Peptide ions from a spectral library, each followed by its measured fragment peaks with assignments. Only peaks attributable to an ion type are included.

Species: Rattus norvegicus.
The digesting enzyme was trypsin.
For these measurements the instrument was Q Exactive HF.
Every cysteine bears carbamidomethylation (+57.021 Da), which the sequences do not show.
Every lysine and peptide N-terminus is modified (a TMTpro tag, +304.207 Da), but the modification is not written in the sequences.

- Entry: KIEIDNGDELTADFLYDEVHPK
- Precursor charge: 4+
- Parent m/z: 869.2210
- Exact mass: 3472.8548
       m/e  INTENSITY        Ion
================================
    548.37       1000         y2
   2023.08        703        b13
   1622.89        527         b9
    110.07        348      Imm-H
    120.08        320      Imm-F
   1735.97        292        b10
   1493.85        264         b8
    685.43        250         y3
   2170.15        238        b14
   1837.02        219        b11
    451.32        216         y1
   1207.76        188         b5
   1819.01        160    b11-H2O
   2005.07        135    b13-H2O
   1737.43        118 parent(2+)
   1890.04        115    b12-H2O
   1092.73        112         b4
   1191.64        106         y7
   2283.24        106        b15
    979.64        100         b3
   1028.57         93         y6
    305.21         80  whole tag
   1908.06         75        b12
   2561.33         74        b17
    136.08         74      Imm-Y
   1451.78         72         y9
   1321.80         71         b6
   2142.16         70        a14
   2690.37         67        b18
    667.42         65     y3-H2O
    913.54         48         y5
   1304.72         44         y8
    784.50         43         y4
   1594.90         43         a9
    737.52         43         b1
    850.60         42         b2
   1738.89         40        y12
   1605.87         39     b9-NH3
    288.12         39    int TAD
   1637.85         39        y11
   1566.81         38        y10
    926.49         38    y13(2+)
   1378.82         36         b7
   2789.44         27        b19
END
Confidence: 99%